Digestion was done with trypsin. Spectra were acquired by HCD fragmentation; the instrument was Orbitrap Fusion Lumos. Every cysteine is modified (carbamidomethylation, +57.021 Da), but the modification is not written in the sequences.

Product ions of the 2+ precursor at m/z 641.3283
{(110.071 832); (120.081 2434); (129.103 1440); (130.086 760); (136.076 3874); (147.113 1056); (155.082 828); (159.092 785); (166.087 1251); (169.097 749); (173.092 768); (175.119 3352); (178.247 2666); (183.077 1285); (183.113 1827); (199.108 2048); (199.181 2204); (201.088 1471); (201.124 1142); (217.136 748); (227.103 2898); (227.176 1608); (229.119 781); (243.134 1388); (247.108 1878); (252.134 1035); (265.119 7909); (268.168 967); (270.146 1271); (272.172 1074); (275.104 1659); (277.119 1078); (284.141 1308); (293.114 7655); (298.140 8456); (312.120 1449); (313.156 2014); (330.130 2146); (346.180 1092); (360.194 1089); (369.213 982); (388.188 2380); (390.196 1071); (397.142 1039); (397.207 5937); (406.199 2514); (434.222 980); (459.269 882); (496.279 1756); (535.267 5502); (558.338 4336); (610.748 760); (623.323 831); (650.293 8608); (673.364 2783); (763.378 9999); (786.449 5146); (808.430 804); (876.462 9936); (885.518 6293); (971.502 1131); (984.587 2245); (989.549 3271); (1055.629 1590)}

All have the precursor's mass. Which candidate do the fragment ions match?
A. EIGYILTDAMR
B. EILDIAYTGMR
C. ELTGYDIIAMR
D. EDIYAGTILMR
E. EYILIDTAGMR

E. b and y ions matched: 2 for A, 2 for B, 2 for C, 1 for D and 9 for E.

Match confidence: firm
Labelled peaks:
imm. Y: 136.076
internal TA-H2O: 155.082
internal TA: 173.092
y1+: 175.119
internal IL-CO: 199.181
internal ID-CO: 201.124
internal IL: 227.176
internal ID: 229.119
a2+: 265.119
b2-H2O+: 275.104
b2+: 293.114
b3-H2O+: 388.188
b3+: 406.199
y4+: 434.222
y5+: 535.267
y6+: 650.293
y7+: 763.378
y8+: 876.462
y9+: 989.549